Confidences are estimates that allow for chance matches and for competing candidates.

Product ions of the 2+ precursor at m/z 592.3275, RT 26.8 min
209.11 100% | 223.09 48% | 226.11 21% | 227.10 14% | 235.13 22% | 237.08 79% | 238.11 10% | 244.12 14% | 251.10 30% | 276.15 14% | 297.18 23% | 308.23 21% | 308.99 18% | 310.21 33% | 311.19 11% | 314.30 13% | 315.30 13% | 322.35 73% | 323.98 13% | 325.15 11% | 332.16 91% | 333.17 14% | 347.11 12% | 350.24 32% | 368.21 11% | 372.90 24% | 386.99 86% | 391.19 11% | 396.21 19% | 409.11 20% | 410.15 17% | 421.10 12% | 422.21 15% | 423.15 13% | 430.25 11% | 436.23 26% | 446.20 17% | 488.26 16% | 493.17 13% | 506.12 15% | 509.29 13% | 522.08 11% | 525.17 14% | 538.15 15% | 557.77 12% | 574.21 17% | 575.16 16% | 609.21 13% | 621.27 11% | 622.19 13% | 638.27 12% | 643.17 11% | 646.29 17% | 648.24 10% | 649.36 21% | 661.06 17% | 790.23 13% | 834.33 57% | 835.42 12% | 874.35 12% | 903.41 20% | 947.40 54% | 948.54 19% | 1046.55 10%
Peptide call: HVLPQAVEYK [99%]
Calculated monoisotopic mass: 1182.6397 Da
Backbone bonds with an ion: 6 of 9
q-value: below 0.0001
Protein: UDP-glucose 6-dehydrogenase YwqF (ywqF, P96718)
Organism: Bacillus subtilis
Interpreted peaks: 209.11 = a(2) | 332.16 = b(3)-H2O | 237.08 = b(2) | 322.35 = a(3) | 834.33 = y(7) | 947.40 = y(8) | 310.21 = y(2) | 350.24 = b(3) | 948.54 = y(8) 13C | 646.29 = b(6) | 538.15 = y(4) | 609.21 = y(5) | 835.42 = y(7) 13C | 874.35 = b(8) | 421.10 = y(3)-H2O | 1046.55 = y(9)

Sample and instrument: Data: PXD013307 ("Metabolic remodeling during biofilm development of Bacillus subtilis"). The sample was obtained from Bacillus subtilis subsp. subtilis NCIB 3610 = ATCC 6051 = DSM 10. Conditions of this sample: strain: NCIB 3610; material: pellicle biofilm cells; time: 28 h. The digestion used trypsin. The fragments were produced by HCD. Expect fragment mass errors of up to 0.5 m/z.